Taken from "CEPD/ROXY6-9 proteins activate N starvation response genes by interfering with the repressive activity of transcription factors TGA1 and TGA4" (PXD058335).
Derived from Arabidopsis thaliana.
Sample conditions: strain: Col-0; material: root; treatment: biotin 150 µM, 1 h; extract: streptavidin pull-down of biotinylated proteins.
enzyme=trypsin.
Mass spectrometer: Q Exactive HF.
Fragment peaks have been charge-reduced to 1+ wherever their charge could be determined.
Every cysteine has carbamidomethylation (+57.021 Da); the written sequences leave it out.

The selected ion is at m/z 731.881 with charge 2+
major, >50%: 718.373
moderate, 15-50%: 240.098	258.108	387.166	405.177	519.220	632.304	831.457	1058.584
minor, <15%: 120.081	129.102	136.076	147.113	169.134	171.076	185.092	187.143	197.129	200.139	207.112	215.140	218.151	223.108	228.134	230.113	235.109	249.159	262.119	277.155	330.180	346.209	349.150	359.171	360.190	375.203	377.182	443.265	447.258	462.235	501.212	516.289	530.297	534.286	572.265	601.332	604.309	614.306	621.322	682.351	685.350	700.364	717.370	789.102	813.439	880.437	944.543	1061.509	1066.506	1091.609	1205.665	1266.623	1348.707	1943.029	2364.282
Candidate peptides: {"(+27.99)-AASFNIIPSSTGAAK": "90%"}
Formula: C64H103N17O22 | Monoisotopic mass: 1461.7464 Da | Explained intensity: 83% | Bonds covered: 12 of 14 | Precursor neutral mass: 1461.747 Da
Peak labels: 120.081 imm(F) | 129.102 y1-H2O | 147.113 y1 | 171.076 b2 | 185.092 internal PS | 200.139 y2-H2O | 207.112 internal SF-CO | 218.151 y2 | 228.134 internal NI | 230.113 a3 | 235.109 internal SF | 240.098 b3-H2O | 258.108 b3 | 262.119 internal FN | 346.209 y4 | 349.150 internal SFN | 375.203 internal FNI | 377.182 a4 | 387.166 b4-H2O | 405.177 b4 | 447.258 y5 | 462.235 internal SFNI | 501.212 b5-H2O | 519.220 b5 | 534.286 y6 | 604.309 a6 | 621.322 y7 | 632.304 b6 | 700.364 y8-H2O | 718.373 y8 | 813.439 y9-H2O | 831.457 y9 | 944.543 y10 | 1058.584 y11